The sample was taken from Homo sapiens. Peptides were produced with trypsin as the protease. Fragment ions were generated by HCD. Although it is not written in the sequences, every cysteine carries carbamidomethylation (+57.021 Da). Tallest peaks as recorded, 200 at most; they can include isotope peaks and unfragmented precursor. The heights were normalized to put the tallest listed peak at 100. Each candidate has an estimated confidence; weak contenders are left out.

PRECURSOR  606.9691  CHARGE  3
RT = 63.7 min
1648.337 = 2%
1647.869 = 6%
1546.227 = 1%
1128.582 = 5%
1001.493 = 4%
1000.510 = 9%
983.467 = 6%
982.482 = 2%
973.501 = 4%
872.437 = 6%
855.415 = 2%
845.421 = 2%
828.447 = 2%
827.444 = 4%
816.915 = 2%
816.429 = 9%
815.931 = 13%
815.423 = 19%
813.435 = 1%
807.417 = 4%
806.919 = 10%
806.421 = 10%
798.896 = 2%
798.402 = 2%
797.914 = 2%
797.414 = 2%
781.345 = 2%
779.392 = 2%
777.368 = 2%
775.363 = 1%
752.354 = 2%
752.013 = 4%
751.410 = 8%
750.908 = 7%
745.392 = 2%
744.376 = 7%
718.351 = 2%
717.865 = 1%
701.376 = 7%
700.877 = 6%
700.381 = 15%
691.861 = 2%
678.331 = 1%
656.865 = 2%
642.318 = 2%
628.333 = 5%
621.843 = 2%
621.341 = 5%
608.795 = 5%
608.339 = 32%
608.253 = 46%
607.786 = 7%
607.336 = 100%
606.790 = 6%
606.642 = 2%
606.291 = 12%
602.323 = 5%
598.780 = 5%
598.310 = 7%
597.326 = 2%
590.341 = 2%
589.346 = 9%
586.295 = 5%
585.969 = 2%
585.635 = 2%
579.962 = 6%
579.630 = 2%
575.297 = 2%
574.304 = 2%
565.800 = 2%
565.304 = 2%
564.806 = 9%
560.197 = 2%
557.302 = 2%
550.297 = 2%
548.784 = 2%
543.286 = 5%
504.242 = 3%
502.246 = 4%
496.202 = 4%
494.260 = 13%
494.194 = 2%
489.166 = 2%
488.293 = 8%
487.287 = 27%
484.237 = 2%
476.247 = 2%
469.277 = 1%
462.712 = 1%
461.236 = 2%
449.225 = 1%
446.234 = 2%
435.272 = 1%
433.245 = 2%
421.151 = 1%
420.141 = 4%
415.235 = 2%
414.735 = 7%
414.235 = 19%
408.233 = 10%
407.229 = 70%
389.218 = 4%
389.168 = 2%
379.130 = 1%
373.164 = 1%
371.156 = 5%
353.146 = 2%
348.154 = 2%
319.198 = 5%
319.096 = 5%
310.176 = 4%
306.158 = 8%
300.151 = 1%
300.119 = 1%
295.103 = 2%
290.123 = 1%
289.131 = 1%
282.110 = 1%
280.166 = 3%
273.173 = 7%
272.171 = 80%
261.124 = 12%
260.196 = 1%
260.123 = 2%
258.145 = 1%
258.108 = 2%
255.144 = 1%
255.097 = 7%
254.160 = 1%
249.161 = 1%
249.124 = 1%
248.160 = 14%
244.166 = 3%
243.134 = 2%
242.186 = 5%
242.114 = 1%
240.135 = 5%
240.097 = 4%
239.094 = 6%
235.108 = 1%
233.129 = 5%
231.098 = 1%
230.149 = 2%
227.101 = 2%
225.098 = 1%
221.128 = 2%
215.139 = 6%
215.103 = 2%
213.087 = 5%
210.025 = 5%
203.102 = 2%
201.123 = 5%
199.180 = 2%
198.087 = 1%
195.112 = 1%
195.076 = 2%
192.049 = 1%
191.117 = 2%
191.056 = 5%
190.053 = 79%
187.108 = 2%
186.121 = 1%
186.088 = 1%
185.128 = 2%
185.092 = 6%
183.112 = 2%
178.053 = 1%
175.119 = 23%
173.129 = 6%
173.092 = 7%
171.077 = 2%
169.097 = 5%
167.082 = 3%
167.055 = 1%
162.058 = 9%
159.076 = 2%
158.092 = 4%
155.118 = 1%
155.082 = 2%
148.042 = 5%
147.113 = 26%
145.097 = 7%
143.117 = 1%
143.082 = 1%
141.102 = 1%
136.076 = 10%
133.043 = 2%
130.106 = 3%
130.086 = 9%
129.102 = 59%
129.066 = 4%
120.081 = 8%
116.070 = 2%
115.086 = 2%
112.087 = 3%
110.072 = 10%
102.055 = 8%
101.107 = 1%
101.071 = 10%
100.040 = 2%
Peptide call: [+42.0106]-M[+15.9949]ETSALKQQEQPAATK
Confidence: 0.99
Not ruled out: none in contention
Modifications: acetylation on the N-terminus and oxidation on M1
Mass error: +1.4 ppm
Protein match: Replication factor C subunit 5 (RFC5, P40937)
Position in protein: 1-16
Species: Homo sapiens
Fragment annotation: 101.07 = Q immonium | 101.11 = K immonium | 102.06 = E immonium | 116.07 = y(2)-NH3(2+) | 129.10 = y(1)-H2O | 130.09 = y(1)-NH3 | 130.11 = y(1)-H2O 13C | 147.11 = y(1) | 162.06 = a(1) | 187.11 = y(4)-NH3(2+) | 190.05 = b(1) | 191.06 = b(1) 13C | 230.15 = y(2)-H2O | 240.14 = int. PAA | 242.11 = int. TSA-H2O | 248.16 = y(2) | 249.16 = y(2) 13C | 255.10 = b(2)-CH4SO | 260.12 = int. TSA | 319.10 = b(2) | 319.20 = y(3) | 389.17 = int. ETSA | 420.14 = b(3) | 469.28 = y(5)-H2O | 487.29 = y(5) | 488.29 = y(5) 13C | 489.17 = b(4)-H2O | 560.20 = b(5)-H2O | 564.81 = y(10)(2+) | 565.30 = y(10)(2+) 13C | 565.80 = y(10)(2+) 13C2 | 585.64 = precursor-CH4SO(3+) | 585.97 = precursor-CH4SO(3+) 13C | 597.33 = y(6)-H2O | 598.31 = y(6)-NH3 | 621.34 = y(11)(2+) | 621.84 = y(11)(2+) 13C | 656.87 = y(12)(2+) | 691.86 = y(13)-NH3(2+) | 700.38 = y(13)(2+) | 700.88 = y(13)(2+) 13C | 701.38 = y(13)(2+) 13C2 | 744.38 = y(7) | 750.91 = y(14)(2+) | 751.41 = y(14)(2+) 13C | 777.37 = b(14)-H2O(2+) | 806.42 = y(15)-H2O(2+) | 806.92 = y(15)-H2O(2+) 13C | 807.42 = y(15)-H2O(2+) 13C2 | 815.42 = y(15)(2+) | 815.93 = y(15)(2+) 13C | 816.43 = y(15)(2+) 13C2 | 855.42 = y(8)-NH3 | 872.44 = y(8) | 982.48 = y(9)-H2O | 983.47 = y(9)-NH3 | 1000.51 = y(9) | 1128.58 = y(10)